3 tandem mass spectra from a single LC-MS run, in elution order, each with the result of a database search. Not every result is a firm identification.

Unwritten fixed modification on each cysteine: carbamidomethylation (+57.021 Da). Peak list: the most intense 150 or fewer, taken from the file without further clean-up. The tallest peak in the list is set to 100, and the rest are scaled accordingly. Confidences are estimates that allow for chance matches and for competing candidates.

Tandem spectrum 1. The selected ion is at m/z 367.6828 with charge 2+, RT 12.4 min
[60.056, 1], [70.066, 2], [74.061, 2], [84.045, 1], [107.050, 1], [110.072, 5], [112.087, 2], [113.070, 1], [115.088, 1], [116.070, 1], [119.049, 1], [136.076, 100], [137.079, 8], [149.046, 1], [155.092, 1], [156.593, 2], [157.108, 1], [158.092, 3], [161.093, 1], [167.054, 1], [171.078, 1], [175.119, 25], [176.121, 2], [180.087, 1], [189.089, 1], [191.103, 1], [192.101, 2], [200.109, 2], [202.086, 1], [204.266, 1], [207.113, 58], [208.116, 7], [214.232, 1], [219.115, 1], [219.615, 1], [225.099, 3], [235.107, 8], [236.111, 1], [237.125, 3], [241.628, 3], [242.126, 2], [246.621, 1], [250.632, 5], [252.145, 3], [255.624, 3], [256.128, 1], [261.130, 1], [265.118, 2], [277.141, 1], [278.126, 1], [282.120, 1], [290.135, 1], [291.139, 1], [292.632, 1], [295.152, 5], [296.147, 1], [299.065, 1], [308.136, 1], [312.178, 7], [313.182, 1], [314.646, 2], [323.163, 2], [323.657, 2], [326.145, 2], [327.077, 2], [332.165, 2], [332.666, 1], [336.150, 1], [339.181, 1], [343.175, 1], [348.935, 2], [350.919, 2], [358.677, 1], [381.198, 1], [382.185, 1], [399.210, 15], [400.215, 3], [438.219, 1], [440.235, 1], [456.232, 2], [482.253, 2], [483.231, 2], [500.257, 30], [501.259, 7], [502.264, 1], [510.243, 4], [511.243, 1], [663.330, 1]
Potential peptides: unassigned
Precursor neutral mass: 733.351 Da

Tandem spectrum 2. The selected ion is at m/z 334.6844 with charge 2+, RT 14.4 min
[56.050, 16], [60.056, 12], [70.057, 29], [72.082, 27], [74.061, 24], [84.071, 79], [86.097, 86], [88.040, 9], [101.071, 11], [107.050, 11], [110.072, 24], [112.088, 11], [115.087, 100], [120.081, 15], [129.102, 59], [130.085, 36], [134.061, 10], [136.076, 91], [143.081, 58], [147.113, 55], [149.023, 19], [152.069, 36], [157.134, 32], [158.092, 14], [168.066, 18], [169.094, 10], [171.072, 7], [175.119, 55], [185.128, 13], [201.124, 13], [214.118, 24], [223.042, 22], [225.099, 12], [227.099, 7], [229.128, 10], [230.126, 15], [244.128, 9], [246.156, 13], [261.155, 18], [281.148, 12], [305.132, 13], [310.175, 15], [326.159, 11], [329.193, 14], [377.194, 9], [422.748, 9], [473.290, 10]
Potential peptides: no reliable match
Precursor neutral mass: 667.354 Da

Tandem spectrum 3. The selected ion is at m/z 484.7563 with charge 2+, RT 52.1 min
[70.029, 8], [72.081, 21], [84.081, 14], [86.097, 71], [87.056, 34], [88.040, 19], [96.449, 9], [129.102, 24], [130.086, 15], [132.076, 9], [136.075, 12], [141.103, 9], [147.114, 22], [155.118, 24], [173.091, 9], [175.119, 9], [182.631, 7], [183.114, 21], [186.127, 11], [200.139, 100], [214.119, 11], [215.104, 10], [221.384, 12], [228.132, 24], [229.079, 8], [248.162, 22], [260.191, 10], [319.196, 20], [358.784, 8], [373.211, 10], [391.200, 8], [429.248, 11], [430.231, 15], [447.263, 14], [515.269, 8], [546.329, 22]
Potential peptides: unknown
Precursor neutral mass: 967.498 Da

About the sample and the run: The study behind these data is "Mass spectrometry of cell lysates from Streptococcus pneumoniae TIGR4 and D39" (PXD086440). The study covers Streptococcus pneumoniae TIGR4 and Streptococcus pneumoniae D39. Experimental condition: strain: TIGR4; genotype: wild type; material: cell lysate; extract: size-exclusion fractions 4-5, >10 kDa, SDS-PAGE band. enzyme=trypsin. Recorded on Q Exactive HF.